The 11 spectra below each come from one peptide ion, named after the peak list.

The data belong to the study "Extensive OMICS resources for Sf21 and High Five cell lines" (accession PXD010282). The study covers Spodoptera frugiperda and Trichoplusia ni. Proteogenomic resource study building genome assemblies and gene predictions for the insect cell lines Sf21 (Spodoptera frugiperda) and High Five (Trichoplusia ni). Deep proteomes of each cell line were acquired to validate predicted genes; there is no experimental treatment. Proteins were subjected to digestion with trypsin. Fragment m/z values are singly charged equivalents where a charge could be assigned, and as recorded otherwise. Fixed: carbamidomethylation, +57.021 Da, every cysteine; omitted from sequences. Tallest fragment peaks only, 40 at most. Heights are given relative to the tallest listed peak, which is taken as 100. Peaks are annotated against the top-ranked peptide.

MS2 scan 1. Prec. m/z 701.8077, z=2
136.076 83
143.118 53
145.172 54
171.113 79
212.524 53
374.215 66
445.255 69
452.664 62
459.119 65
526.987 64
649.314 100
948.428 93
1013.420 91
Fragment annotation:
imm. Y: 136.08
a2: 143.12
b2: 171.11
y3: 374.22
y4: 445.26
y6: 649.31
Best hit: VAGYDM[Oxidation]TGM[Oxidation]AAQR
Match confidence: strong
Runners-up: none in contention
Molecular formula: C56H91N17O21S2; Calculated monoisotopic mass: 1401.6017 Da; Explained intensity: 48%; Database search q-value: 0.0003; Species: Trichoplusia ni; Stretches of unproven order: V1-A2, G3-T7, G8-M9, A11-R13

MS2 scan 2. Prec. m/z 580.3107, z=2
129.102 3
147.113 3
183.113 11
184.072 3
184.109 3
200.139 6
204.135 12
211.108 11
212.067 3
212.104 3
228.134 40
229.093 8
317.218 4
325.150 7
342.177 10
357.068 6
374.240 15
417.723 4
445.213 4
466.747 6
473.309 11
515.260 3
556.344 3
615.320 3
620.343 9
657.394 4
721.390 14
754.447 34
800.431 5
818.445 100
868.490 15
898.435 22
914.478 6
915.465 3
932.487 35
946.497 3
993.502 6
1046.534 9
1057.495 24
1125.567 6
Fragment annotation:
y1-18: 129.10
y1: 147.11
internal-NP-28: 184.11
a2: 200.14
y2: 204.14
b2-17: 211.11
internal-NP: 212.10
b2: 228.13
internal-NN: 229.09
y3: 317.22
b3-17: 325.15
b3: 342.18
y4: 374.24
internal-PTM[Oxidation]V: 445.21
y9(2+): 466.75
y5: 473.31
y10-17(2+): 515.26
y6-64: 556.34
internal-PTM[Oxidation]VGL: 615.32
y6: 620.34
y7-64: 657.39
y7: 721.39
y8-64: 754.45
y8-18: 800.43
y8: 818.45
y9-64: 868.49
y9-18: 914.48
y9-17: 915.47
y9: 932.49
y10: 1046.53
Best hit: LNNPTM[Oxidation]VGLGK
Match confidence: very strong
Runners-up: none in contention
Molecular formula: C49H86N14O16S; Calculated monoisotopic mass: 1158.6067 Da; Explained intensity: 82%; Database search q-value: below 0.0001; Species: Trichoplusia ni; Stretches of unproven order: none

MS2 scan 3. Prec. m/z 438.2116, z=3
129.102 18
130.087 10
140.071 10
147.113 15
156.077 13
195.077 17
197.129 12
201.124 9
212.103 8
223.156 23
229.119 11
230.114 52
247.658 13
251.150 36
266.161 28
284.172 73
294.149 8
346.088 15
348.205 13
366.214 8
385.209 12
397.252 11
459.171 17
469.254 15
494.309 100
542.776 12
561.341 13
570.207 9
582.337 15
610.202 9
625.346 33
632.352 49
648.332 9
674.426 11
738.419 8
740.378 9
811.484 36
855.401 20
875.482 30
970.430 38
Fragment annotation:
y1-18: 129.10
y1-17: 130.09
y1: 147.11
internal-LD-28: 201.12
b2-18: 212.10
internal-IH-28: 223.16
internal-LD: 229.12
b2: 230.11
y4(2+): 247.66
internal-IH: 251.15
y2-18: 266.16
y2: 284.17
internal-DDD: 346.09
internal-PIH: 348.21
y3: 397.25
internal-LDDD: 459.17
y4: 494.31
y5: 625.35
y6: 740.38
y7: 855.40
y8: 970.43
Best hit: TQLDDDMPIHK
Match confidence: very strong
Runners-up: none in contention
Molecular formula: C55H89N15O20S; Calculated monoisotopic mass: 1311.6129 Da; Explained intensity: 65%; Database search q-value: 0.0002; Species: Trichoplusia ni; Stretches of unproven order: T1-Q2

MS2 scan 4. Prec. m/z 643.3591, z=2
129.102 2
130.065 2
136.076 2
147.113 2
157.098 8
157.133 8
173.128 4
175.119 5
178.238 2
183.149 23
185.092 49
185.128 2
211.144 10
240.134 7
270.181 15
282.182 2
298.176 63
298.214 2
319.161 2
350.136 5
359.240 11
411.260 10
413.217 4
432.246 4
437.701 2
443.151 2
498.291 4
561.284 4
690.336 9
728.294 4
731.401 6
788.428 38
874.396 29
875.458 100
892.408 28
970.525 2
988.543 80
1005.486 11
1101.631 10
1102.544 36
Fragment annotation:
a2: 157.10
y1: 175.12
b2: 185.09
a3: 270.18
b3: 298.18
y7: 731.40
y9-18: 970.53
y9: 988.54
y10: 1101.63
Best hit: SPIKEPSVTTAR
Match confidence: strong
Runners-up: none in contention
Molecular formula: C55H96N16O19; Calculated monoisotopic mass: 1284.7038 Da; Explained intensity: 39%; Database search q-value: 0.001; Species: Trichoplusia ni; Stretches of unproven order: S1-P2, K4-E5, P6-A11

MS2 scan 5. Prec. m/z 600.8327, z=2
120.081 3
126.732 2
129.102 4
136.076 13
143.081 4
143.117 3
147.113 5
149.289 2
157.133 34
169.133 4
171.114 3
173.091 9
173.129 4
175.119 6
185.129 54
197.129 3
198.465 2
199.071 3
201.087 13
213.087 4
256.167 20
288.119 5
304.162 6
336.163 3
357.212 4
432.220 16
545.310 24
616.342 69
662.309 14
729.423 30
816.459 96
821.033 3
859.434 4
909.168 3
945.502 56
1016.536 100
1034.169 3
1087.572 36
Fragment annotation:
internal-AA: 143.08
a2: 157.13
internal-AE-28: 173.09
y1: 175.12
b2: 185.13
internal-AE: 201.09
b3: 256.17
internal-AES: 288.12
y2: 304.16
y3: 432.22
y4: 545.31
y5: 616.34
y6: 729.42
y7: 816.46
y8: 945.50
y9: 1016.54
y10: 1087.57
Best hit: LAAESLALQER
Match confidence: very strong
Runners-up: none in contention
Molecular formula: C51H89N15O18; Calculated monoisotopic mass: 1199.6510 Da; Explained intensity: 87%; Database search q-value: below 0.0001; Stretches of unproven order: none

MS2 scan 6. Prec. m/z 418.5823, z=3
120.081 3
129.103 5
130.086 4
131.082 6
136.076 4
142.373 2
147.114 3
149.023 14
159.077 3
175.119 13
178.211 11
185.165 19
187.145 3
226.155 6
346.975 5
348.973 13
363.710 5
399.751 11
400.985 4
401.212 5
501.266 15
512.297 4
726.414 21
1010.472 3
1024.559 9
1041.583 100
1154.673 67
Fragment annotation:
y1: 175.12
a2: 185.17
internal-KP: 226.16
y6(2+): 399.75
y3: 401.21
y8-18(2+): 512.30
y8-17: 1024.56
y8: 1041.58
y9: 1154.67
Best hit: VINELRKPER
Match confidence: very strong
Runners-up: none in contention
Molecular formula: C54H96N18O16; Calculated monoisotopic mass: 1252.7252 Da; Explained intensity: 65%; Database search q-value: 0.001; Species: Trichoplusia ni; Stretches of unproven order: N3-E4, L5-K7, P8-E9

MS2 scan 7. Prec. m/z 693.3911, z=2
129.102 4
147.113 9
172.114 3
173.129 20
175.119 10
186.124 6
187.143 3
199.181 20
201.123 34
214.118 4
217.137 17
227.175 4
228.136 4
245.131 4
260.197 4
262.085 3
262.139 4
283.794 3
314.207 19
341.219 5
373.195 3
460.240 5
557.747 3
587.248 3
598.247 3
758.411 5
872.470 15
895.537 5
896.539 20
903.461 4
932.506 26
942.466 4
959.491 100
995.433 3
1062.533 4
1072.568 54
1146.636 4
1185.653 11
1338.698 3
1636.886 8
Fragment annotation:
a2: 173.13
y1: 175.12
internal-LL-28: 199.18
b2: 201.12
internal-LL: 227.18
internal-NI: 228.14
b3: 314.21
internal-NIL: 341.22
y6: 758.41
y7: 872.47
y8-17: 942.47
y8: 959.49
y9: 1072.57
y10: 1185.65
Best hit: SLLISNNENILR
Match confidence: very strong
Runners-up: none in contention
Molecular formula: C59H104N18O20; Calculated monoisotopic mass: 1384.7674 Da; Explained intensity: 66%; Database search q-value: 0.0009; Species: Trichoplusia ni; Stretches of unproven order: S1-L2, N7-L11

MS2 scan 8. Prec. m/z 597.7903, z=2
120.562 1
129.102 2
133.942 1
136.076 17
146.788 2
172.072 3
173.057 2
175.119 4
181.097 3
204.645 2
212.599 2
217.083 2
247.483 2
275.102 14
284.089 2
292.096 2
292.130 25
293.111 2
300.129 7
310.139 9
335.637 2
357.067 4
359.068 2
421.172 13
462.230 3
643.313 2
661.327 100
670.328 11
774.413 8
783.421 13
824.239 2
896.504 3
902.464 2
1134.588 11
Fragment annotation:
imm. Y: 136.08
y1: 175.12
b2-18: 275.10
internal-YQ: 292.13
b2: 293.11
b3: 421.17
y6-18: 643.31
y6: 661.33
y7: 774.41
y8: 902.46
Best hit: [Acetyl]-SYQIPSSQSR
Match confidence: strong
Runners-up: none in contention
Molecular formula: C50H79N15O19; Calculated monoisotopic mass: 1193.5677 Da; Explained intensity: 67%; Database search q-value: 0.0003; Stretches of unproven order: S1-Y2, P5-S9

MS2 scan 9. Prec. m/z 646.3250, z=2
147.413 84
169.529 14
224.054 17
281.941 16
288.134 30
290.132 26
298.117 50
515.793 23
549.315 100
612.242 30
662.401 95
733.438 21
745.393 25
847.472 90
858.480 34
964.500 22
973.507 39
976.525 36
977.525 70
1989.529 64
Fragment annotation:
a2: 288.13
b2-18: 298.12
y4: 549.32
b5-18: 612.24
y5: 662.40
y6: 733.44
y8: 976.53
Best hit: EWENAILNFR
Match confidence: very strong
Runners-up: none in contention
Molecular formula: C59H86N16O17; Calculated monoisotopic mass: 1290.6357 Da; Explained intensity: 41%; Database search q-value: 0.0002; Stretches of unproven order: E1-W2, E3-N4, L7-R10

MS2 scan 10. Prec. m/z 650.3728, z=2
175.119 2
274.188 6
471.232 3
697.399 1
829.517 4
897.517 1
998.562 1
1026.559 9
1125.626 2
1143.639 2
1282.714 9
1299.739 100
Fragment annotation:
y1: 175.12
y2: 274.19
b4: 471.23
b6: 697.40
y7: 829.52
b8: 897.52
a9: 998.56
b9: 1026.56
b10: 1125.63
y10: 1143.64
prec: 1299.74
Best hit: RAQDLISLEVR
Match confidence: very strong
Runners-up: none in contention
Molecular formula: C55H98N18O18; Calculated monoisotopic mass: 1298.7306 Da; Explained intensity: 93%; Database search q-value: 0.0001; Species: Trichoplusia ni; Stretches of unproven order: A2-D4, S7-L8

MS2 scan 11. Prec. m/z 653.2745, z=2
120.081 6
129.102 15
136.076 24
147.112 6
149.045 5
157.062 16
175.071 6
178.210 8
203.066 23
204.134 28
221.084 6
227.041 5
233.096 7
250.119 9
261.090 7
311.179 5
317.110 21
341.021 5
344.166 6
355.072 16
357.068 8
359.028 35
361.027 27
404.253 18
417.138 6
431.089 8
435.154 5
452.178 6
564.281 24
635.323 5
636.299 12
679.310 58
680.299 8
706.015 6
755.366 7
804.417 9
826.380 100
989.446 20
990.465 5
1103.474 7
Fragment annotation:
imm. F: 120.08
y1-18: 129.10
imm. Y: 136.08
y1: 147.11
a2: 175.07
b2: 203.07
y2: 204.13
b3: 317.11
y4: 404.25
y5: 564.28
y6: 679.31
y7: 826.38
y8: 989.45
y9: 1103.47
Best hit: SDNYFDCSLGK
Match confidence: very strong
Runners-up: none in contention
Molecular formula: C55H80N14O21S; Calculated monoisotopic mass: 1304.5343 Da; Explained intensity: 59%; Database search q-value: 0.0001; Species: Trichoplusia ni; Stretches of unproven order: S1-D2, S8-L9